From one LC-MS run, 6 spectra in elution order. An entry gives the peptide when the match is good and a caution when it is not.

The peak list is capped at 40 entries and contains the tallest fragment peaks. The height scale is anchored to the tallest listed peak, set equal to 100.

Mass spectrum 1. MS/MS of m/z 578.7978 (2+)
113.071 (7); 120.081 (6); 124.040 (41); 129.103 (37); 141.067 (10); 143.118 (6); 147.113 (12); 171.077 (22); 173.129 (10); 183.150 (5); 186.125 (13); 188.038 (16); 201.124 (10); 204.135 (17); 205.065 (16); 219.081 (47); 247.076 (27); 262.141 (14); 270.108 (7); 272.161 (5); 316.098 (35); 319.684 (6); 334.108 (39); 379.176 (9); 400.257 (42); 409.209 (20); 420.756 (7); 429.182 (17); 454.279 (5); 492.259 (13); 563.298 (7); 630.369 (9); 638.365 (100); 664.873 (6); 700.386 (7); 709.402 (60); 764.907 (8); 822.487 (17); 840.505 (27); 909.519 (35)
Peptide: DMSLAPSGHLK isolated at M+1 (99%)
Intensity explained: 61%
Cleavages seen: 6 of 10
From protein: S-inosyl-L-homocysteine hydrolase (ahcY, Q6LYR8)
Organism: Methanococcus maripaludis
Order not fixed by the main ion series: D1-M2, P6-S7, G8-L10
Ion assignments: 147.113 is y1 | 454.279 is y4 | 638.365 is y6 | 319.684 is y6++ | 709.402 is y7 | 822.487 is y8 | 909.519 is y9 | 247.076 is b2 | 334.108 is b3 | 129.103 is y1-H2O | 316.098 is b3-H2O | 429.182 is b4-H2O | 219.081 is a2 | 173.129 is internal-SL-CO | 201.124 is internal-SL | 272.161 is internal-SLA | 379.176 is internal-PSGH | 492.259 is internal-PSGHL

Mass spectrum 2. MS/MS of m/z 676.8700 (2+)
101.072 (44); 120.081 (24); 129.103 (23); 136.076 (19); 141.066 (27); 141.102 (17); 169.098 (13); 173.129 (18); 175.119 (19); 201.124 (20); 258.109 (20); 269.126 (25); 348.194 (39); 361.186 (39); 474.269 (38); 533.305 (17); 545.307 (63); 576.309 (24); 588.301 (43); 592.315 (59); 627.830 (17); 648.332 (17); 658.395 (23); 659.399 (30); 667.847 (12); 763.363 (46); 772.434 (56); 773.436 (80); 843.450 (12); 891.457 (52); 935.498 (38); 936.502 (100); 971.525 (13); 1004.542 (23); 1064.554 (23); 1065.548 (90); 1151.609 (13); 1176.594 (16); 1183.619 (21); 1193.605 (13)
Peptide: SLFLKDDTGSIR isolated at M+1 (99%)
Intensity explained: 25%
Cleavages seen: 7 of 11
From protein: Replication protein A (rpa, Q6LYF9)
Organism: Methanococcus maripaludis
Order not fixed by the main ion series: S1-L2, T8-I11
Ion assignments: 175.119 is y1 | 533.305 is y5 | 648.332 is y6 | 763.363 is y7 | 891.457 is y8 | 1004.542 is y9 | 1151.609 is y10 | 576.309 is y10++ | 201.124 is b2 | 348.194 is b3 | 173.129 is a2 | 667.847 is p-NH3++ | 120.081 is imm. F

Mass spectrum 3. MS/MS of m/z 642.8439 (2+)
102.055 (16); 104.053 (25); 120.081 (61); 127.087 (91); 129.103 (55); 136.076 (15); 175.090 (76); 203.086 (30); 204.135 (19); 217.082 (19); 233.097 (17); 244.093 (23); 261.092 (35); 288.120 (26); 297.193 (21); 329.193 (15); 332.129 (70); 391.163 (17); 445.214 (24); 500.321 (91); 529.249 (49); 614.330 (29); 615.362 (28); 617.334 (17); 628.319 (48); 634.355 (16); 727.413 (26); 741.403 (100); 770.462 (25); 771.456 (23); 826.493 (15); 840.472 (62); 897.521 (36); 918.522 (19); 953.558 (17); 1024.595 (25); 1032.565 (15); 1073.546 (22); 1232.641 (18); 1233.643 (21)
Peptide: MEALVLVGH(ox)GSR (70%) or something else (30%)
Ion assignments: 529.249 is y5 | 628.319 is y6 | 741.403 is y7 | 840.472 is y8 | 953.558 is y9 | 1024.595 is y10 | 261.092 is b2 | 332.129 is b3 | 445.214 is b4 | 233.097 is a2 | 102.055 is imm. E | 104.053 is imm. M

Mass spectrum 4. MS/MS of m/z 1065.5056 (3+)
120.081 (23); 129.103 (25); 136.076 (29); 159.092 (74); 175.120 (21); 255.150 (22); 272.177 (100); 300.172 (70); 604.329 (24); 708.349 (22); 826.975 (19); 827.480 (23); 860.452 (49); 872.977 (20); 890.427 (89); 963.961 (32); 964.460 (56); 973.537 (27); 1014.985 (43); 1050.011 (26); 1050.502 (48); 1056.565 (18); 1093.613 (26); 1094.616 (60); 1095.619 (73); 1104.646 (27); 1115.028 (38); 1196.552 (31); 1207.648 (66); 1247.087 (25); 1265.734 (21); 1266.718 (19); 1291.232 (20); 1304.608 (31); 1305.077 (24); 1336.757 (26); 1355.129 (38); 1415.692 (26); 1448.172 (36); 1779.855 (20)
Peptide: WLWTDTYEATFPDDMN(deam)PHLSQEVLER (65%) or WLWTDTYEATFPDDMNPHLSQEVLER isolated at M+1 (25%)
From protein: Reductase, iron-sulfur binding subunit, putative (DVU_1287, Q72CJ6)
Organism: Nitratidesulfovibrio vulgaris
Ion assignments (best match): 175.120 is y1 | 860.452 is y7 | 973.537 is y8 | 1207.648 is y10 | 604.329 is y10++ | 964.460 is y16++ | 1014.985 is y17++ | 1050.502 is y18++ | 1115.028 is y19++ | 1196.552 is y20++ | 1247.087 is y21++ | 1304.608 is y22++ | 1355.129 is y23++ | 1448.172 is y24++ | 300.172 is b2 | 272.177 is a2 | 120.081 is imm. F | 136.076 is imm. Y | 159.092 is imm. W

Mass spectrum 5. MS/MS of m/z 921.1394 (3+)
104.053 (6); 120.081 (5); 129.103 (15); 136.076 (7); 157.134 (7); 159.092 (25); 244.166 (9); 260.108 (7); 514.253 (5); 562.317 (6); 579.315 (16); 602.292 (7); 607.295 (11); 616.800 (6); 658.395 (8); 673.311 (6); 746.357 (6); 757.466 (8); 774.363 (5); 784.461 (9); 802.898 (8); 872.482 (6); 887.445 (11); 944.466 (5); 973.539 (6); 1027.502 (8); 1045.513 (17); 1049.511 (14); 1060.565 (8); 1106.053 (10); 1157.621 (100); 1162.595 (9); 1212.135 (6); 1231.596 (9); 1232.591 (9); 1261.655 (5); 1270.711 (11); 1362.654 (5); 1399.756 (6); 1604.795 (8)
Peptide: MQRGEATIGTWMQLPSTDVAEILGR isolated at M+1 (75%) or MQRGEATIGTWMQ(deam)LPSTDVAEILGR (25%)
From protein: HPCH/HPAI aldolase family protein (DVU_0343, Q72F71)
Organism: Nitratidesulfovibrio vulgaris
Ion assignments (best match): 658.395 is y6 | 757.466 is y7 | 872.482 is y8 | 973.539 is y9 | 1060.565 is y10 | 1157.621 is y11 | 579.315 is y11++ | 1270.711 is y12 | 260.108 is b2 | 673.311 is b6 | 774.363 is b7 | 887.445 is b8 | 944.466 is b9 | 1045.513 is b10 | 1231.596 is b11 | 1362.654 is b12 | 1027.502 is b10-H2O | 514.253 is b10-H2O++ | 607.295 is b11-H2O++ | 104.053 is imm. M | 159.092 is imm. W | 1232.591 is b11 isotope

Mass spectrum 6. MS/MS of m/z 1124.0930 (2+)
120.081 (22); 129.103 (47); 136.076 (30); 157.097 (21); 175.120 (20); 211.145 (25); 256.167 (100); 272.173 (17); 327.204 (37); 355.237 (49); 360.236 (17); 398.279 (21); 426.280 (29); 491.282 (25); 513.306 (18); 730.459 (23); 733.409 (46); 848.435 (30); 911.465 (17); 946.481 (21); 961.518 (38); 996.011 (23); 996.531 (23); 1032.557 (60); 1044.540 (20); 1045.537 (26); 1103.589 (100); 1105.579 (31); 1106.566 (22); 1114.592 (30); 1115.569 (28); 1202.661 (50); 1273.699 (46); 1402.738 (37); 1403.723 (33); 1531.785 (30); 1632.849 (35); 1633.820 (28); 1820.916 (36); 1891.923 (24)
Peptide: GVVVASTTEEAVAALDEIMGRK isolated at M+1 (99%)
Intensity explained: 69%
Cleavages seen: 17 of 21
From protein: Phosphoribosylamine--glycine ligase (purD, Q72ET0)
Organism: Nitratidesulfovibrio vulgaris
Order not fixed by the main ion series: G1-V2, E17-I18, G20-K22
Ion assignments: 360.236 is y3 | 491.282 is y4 | 733.409 is y6 | 848.435 is y7 | 961.518 is y8 | 1032.557 is y9 | 1103.589 is y10 | 1202.661 is y11 | 1273.699 is y12 | 1402.738 is y13 | 1531.785 is y14 | 1632.849 is y15 | 1820.916 is y17 | 1891.923 is y18 | 946.481 is y18++ | 996.011 is y19++ | 1045.537 is y20++ | 157.097 is b2 | 256.167 is b3 | 355.237 is b4 | 513.306 is b6 | 1044.540 is b11 | 129.103 is a2 | 1114.592 is p-H2O++

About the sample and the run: The study's record names Nitratidesulfovibrio vulgaris str. Hildenborough and Methanococcus maripaludis S2. The study examines how membrane proteins change when the methanogenic archaeon Methanococcus maripaludis grows in syntrophic coculture with the bacterium Desulfovibrio vulgaris. Monocultures of each partner and cocultures were grown anaerobically in CCMA medium to stationary phase, in 5 biological replicates each, and analysed by label-free proteomics. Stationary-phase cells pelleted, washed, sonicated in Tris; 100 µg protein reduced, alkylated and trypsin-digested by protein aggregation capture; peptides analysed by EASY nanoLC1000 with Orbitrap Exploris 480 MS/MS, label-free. The sample: material: whole cells; medium: CCMA medium, anaerobic, 37 °C; time: stationary phase. Protein cleavage by trypsin. These are HCD spectra acquired on Orbitrap Exploris 480.